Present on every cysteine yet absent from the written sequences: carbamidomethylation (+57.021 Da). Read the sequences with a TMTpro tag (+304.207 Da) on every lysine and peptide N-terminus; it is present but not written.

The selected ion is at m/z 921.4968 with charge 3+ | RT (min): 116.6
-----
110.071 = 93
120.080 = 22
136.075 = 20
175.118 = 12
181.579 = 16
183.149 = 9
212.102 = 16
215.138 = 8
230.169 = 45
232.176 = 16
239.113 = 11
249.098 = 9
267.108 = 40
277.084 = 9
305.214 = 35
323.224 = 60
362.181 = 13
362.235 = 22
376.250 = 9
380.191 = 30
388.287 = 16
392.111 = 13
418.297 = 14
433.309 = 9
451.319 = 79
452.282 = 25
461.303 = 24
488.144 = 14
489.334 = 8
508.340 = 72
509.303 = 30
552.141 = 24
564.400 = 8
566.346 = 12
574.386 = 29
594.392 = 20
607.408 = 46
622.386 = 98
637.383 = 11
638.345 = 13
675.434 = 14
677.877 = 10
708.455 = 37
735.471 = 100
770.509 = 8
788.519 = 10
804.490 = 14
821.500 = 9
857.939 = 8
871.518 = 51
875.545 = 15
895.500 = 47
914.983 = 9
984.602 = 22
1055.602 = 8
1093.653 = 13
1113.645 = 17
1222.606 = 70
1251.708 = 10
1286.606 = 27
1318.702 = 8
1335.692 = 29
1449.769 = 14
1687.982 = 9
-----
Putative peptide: FGIICM[Oxidation]EDLIHEIYTVGK - 99%
Chemical formula: C113[13C]14H202N24[15N]4O35S2; Calculated mass: 2761.4680 Da; Precursor mass error: +0.2 ppm; Matched intensity: 68%; Source protein: Large ribosomal subunit protein uL30 (Rpl7, P14148); Position in protein: 204-221; Neutral mass: 2761.469 Da; Residues the ladder does not order: M6-D8, L9-H11
Interpreted peaks: 451.319 = y1, 508.340 = y2, 607.408 = y3, 708.455 = y4, 871.518 = y5, 984.602 = y6, 1113.645 = y7, 452.282 = b1, 509.303 = b2, 622.386 = b3, 735.471 = b4, 895.500 = b5, 1286.606 = b8, 433.309 = y1-H2O, 1222.606 = b8-CH4SO, 1335.692 = b9-CH4SO, 594.392 = a3, 239.113 = int(HE-CO), 249.098 = int(HE-H2O), 267.108 = int(HE), 277.084 = int(M[Oxidation]E), 362.181 = int(IHE-H2O), 380.191 = int(IHE), 392.111 = int(M[Oxidation]ED), 552.141 = int(CM[Oxidation]ED), 110.071 = immonium H, 120.080 = immonium F, 136.075 = immonium Y, 305.214 = whole tag

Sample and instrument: Material from Mus musculus was analysed. Sample details: material: chondrocytes; extract: total protein (unenriched); fraction: 11. For digestion, trypsin was used. Which instrument? Orbitrap Fusion Lumos.